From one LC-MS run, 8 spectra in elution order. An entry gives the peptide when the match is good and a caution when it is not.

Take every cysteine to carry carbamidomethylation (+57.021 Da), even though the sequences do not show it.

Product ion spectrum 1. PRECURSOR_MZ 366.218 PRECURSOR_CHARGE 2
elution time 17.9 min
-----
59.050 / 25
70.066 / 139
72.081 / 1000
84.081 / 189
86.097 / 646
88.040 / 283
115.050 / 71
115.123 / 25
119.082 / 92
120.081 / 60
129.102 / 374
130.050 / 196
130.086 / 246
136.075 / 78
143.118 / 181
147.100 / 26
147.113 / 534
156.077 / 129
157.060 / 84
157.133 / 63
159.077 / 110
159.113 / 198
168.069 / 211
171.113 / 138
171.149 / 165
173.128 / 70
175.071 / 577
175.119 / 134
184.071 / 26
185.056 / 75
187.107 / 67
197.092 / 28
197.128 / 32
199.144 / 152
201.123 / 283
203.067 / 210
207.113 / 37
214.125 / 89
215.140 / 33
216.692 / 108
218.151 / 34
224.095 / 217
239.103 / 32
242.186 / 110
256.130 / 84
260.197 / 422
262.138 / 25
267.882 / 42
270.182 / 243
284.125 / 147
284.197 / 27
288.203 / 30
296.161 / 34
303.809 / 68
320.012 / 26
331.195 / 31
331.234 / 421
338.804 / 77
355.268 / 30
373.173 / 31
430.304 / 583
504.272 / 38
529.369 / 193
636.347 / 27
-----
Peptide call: DSVVALK (0.95)
Modifications: none; Molecular formula: C32H58N8O11; Bond coverage: 5 of 6; From protein: Collagen alpha-3(VI) chain (Col6a3, E9PWQ3); Observed mass: 730.421 Da
Peak identities: immonium V = 72.081, immonium K-NH3 = 84.081, immonium L/I = 86.097, a1 = 88.040, y1-H2O = 129.102, y1-NH3 = 130.086, internal VA-CO = 143.118, y1 = 147.113, internal SV-CO = 159.113, internal VA = 171.113, internal VV-CO = 171.149, a2 = 175.071, b2-H2O = 185.056, internal SV = 187.107, internal VV = 199.144, b2 = 203.067, y2-H2O = 242.186, y2 = 260.197, internal VVA = 270.182, b3-H2O = 284.125, internal VAL = 284.197, y3 = 331.234, y4 = 430.304, y5 = 529.369

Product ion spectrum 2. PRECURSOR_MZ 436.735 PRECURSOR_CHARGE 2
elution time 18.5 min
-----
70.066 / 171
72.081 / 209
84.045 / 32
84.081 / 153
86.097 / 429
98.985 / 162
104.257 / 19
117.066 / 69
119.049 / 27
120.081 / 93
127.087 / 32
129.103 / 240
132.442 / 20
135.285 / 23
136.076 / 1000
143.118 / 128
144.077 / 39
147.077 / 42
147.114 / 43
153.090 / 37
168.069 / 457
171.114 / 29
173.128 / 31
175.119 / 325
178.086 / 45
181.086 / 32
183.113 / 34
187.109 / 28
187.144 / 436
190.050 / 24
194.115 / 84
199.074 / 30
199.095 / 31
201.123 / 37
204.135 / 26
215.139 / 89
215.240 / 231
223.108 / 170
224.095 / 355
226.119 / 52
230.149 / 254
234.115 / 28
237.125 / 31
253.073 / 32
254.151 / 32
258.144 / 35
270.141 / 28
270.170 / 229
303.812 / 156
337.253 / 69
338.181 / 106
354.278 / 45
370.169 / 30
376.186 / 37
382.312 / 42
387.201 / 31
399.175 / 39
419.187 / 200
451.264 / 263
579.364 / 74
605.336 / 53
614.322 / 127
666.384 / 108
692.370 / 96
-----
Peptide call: not identified
Observed mass: 871.455 Da

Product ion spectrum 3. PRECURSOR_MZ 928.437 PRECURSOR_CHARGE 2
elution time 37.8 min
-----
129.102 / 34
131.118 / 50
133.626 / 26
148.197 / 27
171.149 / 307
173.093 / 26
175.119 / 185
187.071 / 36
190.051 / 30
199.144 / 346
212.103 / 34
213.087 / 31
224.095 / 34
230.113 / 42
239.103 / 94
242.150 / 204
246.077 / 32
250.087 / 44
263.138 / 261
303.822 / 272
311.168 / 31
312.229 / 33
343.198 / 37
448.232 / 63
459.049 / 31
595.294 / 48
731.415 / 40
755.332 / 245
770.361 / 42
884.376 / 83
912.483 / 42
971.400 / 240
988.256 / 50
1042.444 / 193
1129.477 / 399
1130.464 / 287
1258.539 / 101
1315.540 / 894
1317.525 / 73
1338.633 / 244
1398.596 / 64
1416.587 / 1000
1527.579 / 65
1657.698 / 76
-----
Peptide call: VVLQTGESASECFCLR (0.99)
Modifications: only the fixed ones; Molecular formula: C77H126N22O27S2; Bond coverage: 11 of 15; From protein: Trafficking protein particle complex subunit 11 (Trappc11, B2RXC1); Observed mass: 1854.859 Da
Peak identities: a2 = 171.149, y1 = 175.119, internal GE = 187.071, b2 = 199.144, internal QT-H2O = 212.103, internal QT = 230.113, internal LQ = 242.150, b3 = 312.229, internal LQT = 343.198, y3 = 448.232, y5 = 755.332, y6 = 884.376, y7 = 971.400, y8 = 1042.444, y9 = 1129.477, y11 = 1315.540, y12 = 1416.587

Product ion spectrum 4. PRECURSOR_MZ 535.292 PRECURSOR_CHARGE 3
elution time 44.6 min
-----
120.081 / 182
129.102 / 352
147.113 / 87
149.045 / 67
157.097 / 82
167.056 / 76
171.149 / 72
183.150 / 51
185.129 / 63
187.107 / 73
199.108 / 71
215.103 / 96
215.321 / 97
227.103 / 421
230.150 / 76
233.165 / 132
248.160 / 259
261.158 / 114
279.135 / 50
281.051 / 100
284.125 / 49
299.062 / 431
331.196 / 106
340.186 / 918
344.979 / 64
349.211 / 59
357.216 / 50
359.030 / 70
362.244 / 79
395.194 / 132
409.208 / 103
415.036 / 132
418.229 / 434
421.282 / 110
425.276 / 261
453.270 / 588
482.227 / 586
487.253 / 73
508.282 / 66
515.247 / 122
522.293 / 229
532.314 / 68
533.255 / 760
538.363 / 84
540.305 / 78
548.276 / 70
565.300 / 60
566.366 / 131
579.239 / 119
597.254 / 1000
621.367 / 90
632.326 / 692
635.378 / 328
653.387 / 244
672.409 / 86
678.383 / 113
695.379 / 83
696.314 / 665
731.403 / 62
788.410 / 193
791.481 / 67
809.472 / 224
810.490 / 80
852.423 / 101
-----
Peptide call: IPELLSVGVVDSM(ox)TK (0.98)
Modifications: oxidation on M13; Molecular formula: C70H122N16O24S; Bond coverage: 9 of 14; From protein: Leukocyte elastase inhibitor A (Serpinb1a, Q9D154); Observed mass: 1602.854 Da
Peak identities: y1-H2O = 129.102, y1 = 147.113, internal VG = 157.097, a2 = 183.150, internal SV = 187.107, internal PE-CO = 199.108, internal VD = 215.103, internal PE = 227.103, y2-H2O = 230.150, y2 = 248.160, y3-CH4SO = 331.196, b3 = 340.186, y3 = 395.194, y4-CH4SO = 418.229, a4 = 425.276, b4 = 453.270, y4 = 482.227, y5-CH4SO = 533.255, internal PELLS = 540.305, y5-H2O = 579.239, y5 = 597.254, y6-CH4SO = 632.326, b6-H2O = 635.378, b6 = 653.387, y8-CH4SO = 788.410, b8 = 809.472

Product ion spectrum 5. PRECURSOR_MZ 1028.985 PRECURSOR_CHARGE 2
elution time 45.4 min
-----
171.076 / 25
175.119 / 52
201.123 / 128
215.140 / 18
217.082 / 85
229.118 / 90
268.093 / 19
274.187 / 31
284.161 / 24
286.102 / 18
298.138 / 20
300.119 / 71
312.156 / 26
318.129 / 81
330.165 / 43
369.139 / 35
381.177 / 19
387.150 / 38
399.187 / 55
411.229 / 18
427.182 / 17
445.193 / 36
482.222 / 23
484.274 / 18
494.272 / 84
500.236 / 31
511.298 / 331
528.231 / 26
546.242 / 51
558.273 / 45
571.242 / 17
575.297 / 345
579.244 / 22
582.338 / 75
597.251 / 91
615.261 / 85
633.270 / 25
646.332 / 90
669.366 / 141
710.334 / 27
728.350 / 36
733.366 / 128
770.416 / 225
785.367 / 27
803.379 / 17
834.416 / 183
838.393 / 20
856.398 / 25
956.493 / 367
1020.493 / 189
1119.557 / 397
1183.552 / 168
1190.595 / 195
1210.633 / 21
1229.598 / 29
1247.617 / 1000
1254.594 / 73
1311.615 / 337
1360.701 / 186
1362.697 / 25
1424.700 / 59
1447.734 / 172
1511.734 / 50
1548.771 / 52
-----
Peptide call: DITDTSIGAYWTSAPGM(ox)VR (0.95)
Modifications: oxidation on M17; Molecular formula: C89H137N23O31S; Bond coverage: 15 of 18; From protein: Collagen alpha-1(XII) chain (Col12a1, Q60847); Observed mass: 2055.955 Da
Peak identities: y1 = 175.119, a2 = 201.123, b2 = 229.118, y2 = 274.187, internal TDT-H2O = 300.119, b3-H2O = 312.156, internal TDT = 318.129, b3 = 330.165, b4-H2O = 427.182, b4 = 445.193, y5-CH4SO = 511.298, b5-H2O = 528.231, b5 = 546.242, y5-NH3 = 558.273, y5 = 575.297, y6-CH4SO = 582.338, b6-H2O = 615.261, b6 = 633.270, y6 = 646.332, y7-CH4SO = 669.366, b7-H2O = 728.350, y7 = 733.366, y8-CH4SO = 770.416, b8-H2O = 785.367, b8 = 803.379, y8 = 834.416, b9-H2O = 856.398, y9-CH4SO = 956.493, y9 = 1020.493, y10-CH4SO = 1119.557, y10 = 1183.552, y11-CH4SO = 1190.595, y12-CH4SO = 1247.617, y11 = 1254.594, y12 = 1311.615, y13-CH4SO = 1360.701, y13 = 1424.700, y14-CH4SO = 1447.734, y14 = 1511.734, y15-CH4SO = 1548.771

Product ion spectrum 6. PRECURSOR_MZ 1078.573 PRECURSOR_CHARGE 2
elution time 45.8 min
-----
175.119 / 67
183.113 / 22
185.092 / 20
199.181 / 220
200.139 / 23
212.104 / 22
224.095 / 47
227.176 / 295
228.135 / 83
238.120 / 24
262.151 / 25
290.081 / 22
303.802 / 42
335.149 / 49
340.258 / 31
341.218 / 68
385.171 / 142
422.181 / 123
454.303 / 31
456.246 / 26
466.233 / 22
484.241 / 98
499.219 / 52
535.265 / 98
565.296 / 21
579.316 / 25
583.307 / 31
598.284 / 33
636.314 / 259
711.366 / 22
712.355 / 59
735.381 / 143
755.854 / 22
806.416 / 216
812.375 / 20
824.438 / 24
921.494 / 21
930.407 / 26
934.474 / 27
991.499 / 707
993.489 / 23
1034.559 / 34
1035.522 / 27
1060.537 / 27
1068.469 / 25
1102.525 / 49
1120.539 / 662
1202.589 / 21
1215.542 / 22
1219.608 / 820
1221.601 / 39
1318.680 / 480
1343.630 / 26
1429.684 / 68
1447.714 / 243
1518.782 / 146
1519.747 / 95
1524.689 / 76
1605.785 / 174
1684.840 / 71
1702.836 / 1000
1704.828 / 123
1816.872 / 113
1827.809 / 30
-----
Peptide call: LLINPSAEVVEGQAVTLSCR (0.99)
Modifications: only the fixed ones; Molecular formula: C92H158N26O31S; Bond coverage: 17 of 19; From protein: Sialoadhesin (Siglec1, Q62230); Observed mass: 2155.131 Da
Peak identities: y1 = 175.119, internal PS = 185.092, a2 = 199.181, internal IN-CO = 200.139, internal NP = 212.104, b2 = 227.176, internal IN = 228.135, y2 = 335.149, b3 = 340.258, internal LIN = 341.218, internal PSAE = 385.171, y3 = 422.181, b4 = 454.303, internal PSAEV = 484.241, y4 = 535.265, internal PSAEVV = 583.307, y5 = 636.314, y6 = 735.381, y7 = 806.416, y8 = 934.474, y9 = 991.499, y10-H2O = 1102.525, y10 = 1120.539, y11-NH3 = 1202.589, y11 = 1219.608, y12 = 1318.680, y13 = 1447.714, y15 = 1605.785, y16-H2O = 1684.840, y16 = 1702.836, y17 = 1816.872

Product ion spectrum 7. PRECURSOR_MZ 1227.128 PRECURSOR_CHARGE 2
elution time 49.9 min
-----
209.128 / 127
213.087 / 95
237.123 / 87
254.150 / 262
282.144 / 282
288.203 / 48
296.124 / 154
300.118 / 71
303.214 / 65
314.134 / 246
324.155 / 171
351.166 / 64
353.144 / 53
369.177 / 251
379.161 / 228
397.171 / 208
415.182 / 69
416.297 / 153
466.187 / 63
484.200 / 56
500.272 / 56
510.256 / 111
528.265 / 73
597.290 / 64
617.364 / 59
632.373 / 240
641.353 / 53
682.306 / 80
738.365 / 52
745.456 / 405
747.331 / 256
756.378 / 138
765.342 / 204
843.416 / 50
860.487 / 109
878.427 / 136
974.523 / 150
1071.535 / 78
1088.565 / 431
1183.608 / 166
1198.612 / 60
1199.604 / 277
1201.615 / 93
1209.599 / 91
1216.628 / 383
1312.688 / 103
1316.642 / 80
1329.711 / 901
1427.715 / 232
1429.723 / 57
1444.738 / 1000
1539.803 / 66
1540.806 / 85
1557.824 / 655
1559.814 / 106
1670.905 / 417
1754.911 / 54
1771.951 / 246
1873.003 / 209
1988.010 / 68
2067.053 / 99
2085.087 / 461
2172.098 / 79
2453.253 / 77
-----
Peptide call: no confident match
Observed mass: 2452.241 Da

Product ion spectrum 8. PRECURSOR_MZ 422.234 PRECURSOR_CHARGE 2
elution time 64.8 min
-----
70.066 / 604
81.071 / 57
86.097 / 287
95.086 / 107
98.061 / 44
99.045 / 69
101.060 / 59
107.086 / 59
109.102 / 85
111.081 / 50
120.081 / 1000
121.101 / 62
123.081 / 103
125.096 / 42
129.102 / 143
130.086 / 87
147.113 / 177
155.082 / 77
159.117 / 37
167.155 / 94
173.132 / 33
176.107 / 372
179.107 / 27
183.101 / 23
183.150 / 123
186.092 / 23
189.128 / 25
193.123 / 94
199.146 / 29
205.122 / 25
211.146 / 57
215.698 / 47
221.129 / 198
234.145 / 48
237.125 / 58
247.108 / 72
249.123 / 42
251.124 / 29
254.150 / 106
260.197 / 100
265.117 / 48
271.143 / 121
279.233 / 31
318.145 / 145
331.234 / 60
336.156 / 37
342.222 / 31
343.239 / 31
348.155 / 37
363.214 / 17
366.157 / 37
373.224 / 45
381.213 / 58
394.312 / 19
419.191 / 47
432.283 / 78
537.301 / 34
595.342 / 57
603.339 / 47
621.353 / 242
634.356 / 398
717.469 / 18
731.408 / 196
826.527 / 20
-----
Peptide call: FTYTALK (0.98)
Modifications: none; Molecular formula: C41H62N8O11; Bond coverage: 5 of 6; From protein: Collagen alpha-1(II) chain (Col2a1, P28481); Observed mass: 842.453 Da
Peak identities: immonium L/I = 86.097, immonium F = 120.081, y1-H2O = 129.102, y1-NH3 = 130.086, y1 = 147.113, a2 = 221.129, b2 = 249.123, y2 = 260.197, internal YTA-H2O = 318.145, y3 = 331.234, internal YTA = 336.156, y4 = 432.283, y5 = 595.342
Likely co-fragmented peptide: IPPGVFSK [z=2] - b2 = 211.146, y2 = 234.145, y3 = 381.213, y5 = 537.301, y6 = 634.356, y7 = 731.408

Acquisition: This sample is of Mus musculus origin. The study asks whether intra-articular senolytic treatment (UBX0101, a p53/MDM2 interaction inhibitor) changes oxidative post-translational modifications (advanced glycation and lipoxidation end products) and protein abundance in knee joint cartilage of young and aged mice with surgically induced osteoarthritis. Young (10 week) and aged (19 month) male mice received anterior cruciate ligament transection and then vehicle or UBX0101 injections, and cartilage proteins were analysed by label-free proteomics. Sample conditions: strain: C57BL/6; material: knee joint cartilage; health: osteoarthritis (anterior cruciate ligament transection). The digestion used trypsin. Source instrument: Q Exactive HF.